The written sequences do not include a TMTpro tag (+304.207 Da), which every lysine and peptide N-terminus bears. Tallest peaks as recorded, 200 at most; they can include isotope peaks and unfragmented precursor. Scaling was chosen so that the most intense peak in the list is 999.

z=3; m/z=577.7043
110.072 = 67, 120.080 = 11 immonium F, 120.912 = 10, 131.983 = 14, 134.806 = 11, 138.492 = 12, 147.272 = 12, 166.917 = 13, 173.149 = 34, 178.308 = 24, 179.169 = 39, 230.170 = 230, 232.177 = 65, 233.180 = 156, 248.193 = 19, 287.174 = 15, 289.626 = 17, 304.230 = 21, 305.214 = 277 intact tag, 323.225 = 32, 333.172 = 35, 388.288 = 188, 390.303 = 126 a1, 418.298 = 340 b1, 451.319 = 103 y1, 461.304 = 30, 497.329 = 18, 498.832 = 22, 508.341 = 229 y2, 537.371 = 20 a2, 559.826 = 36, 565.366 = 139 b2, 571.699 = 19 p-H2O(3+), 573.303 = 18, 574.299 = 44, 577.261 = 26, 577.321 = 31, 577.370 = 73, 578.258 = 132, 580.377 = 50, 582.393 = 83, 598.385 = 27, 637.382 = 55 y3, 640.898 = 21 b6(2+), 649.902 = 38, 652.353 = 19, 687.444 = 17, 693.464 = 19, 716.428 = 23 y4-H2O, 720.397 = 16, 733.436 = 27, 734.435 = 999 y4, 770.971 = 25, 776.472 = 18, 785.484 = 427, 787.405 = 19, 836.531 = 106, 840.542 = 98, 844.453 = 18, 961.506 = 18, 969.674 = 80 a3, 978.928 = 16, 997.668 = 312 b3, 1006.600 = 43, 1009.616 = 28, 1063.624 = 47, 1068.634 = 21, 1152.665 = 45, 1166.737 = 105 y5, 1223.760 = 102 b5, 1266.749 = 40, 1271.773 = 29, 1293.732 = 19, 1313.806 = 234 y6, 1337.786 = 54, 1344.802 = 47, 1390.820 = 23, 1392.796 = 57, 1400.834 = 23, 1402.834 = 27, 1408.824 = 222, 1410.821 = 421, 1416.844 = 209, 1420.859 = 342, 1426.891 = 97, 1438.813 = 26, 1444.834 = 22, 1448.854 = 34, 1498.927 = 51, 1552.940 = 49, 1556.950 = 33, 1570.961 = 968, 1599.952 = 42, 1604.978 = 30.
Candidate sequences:
1) LFKPEGK (confident)
Formula: C63[13C]21H138N12[15N]6O19 | Calculated monoisotopic mass: 1730.0912 Da | Precursor mass error: -0.1 ppm | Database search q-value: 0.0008 | Organism: Mus musculus | Measured neutral mass: 1730.091 Da

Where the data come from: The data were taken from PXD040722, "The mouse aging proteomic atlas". Sample origin: Mus musculus. The sample: strain: C57BL/6J; genotype: wild type; mixed in run: ages 6, 15, 24 and 30 months. Enzyme used for proteolysis: trypsin. Instrument = Orbitrap Fusion Lumos.